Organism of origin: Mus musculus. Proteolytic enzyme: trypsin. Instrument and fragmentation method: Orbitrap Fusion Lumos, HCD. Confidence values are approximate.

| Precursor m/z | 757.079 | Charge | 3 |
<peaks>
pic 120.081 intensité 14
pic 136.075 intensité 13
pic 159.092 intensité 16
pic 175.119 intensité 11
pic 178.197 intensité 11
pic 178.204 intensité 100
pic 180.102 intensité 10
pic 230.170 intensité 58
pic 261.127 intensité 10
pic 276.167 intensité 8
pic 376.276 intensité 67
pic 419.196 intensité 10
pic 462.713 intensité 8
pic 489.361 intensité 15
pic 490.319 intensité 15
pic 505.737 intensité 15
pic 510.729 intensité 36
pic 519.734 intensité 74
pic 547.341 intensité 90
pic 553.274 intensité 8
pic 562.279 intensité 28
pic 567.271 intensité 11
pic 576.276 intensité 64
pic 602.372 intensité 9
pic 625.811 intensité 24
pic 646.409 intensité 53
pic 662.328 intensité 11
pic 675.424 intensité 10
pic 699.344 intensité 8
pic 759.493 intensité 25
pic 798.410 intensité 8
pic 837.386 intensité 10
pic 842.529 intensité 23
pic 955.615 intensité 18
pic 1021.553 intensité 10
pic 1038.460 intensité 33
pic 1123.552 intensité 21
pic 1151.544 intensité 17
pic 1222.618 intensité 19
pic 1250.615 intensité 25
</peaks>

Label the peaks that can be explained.
547.341: y3, 519.734: b9++, 376.276: y1, 576.276: b10++, 230.170: whole tag, 646.409: y4, 510.729: b9-H2O++, 1038.460: b9, 759.493: y5, 1250.615: b11, 625.811: b11++, 842.529: y6-CH4SO, 1123.552: a10, 1222.618: a11, 955.615: y7-CH4SO, 1151.544: b10, 490.319: y2, 567.271: b10-H2O++, 837.386: b7, 261.127: int. IM(ox), 419.196: b7++, 462.713: b8++

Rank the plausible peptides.
- ELRDHADSNIVIM(ox)LVGNK(tmt), probability 0.99

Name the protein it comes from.
Ras-related protein Rab-11B (Rab11b, P46638), residues 108 to 125 (shared; other genes: 1).